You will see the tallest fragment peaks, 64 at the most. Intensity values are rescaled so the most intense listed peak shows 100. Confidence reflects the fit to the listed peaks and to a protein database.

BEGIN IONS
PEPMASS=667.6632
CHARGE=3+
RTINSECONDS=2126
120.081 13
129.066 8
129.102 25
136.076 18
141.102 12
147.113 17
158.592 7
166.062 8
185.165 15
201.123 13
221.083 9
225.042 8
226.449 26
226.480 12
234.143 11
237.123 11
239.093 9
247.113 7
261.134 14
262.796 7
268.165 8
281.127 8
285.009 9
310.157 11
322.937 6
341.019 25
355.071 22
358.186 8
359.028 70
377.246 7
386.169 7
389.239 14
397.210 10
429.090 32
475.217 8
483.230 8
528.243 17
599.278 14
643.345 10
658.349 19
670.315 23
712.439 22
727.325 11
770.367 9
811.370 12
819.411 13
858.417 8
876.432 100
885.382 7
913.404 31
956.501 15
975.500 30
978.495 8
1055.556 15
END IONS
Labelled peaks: y8 876.432, b10 913.404, y9 975.500, y1-H2O 129.102, b7 670.315, b5 528.243, y1 147.113, b6 599.278, y3 389.239, y7 819.411, y8-H2O 858.417
What it could be:
- AEQAQAAGADIVGSDDLIEK (prob. 0.99)
Modified residues: none; Intensity explained: 34%; Measured neutral mass: 1999.968 Da; Order not fixed by the main ion series: A1-Q5, G8-D10, S14-L17, I18-E19

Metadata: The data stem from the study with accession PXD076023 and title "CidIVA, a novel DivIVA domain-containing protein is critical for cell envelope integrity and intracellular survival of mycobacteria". Recorded for this sample: organism: Mycobacterium smegmatis; material: cell lysate immunoprecipitate; treatment: anti-FLAG pull-down; time: 12 h growth. The peptides result from digestion with trypsin. Instrument and fragmentation method: orbitrap, HCD.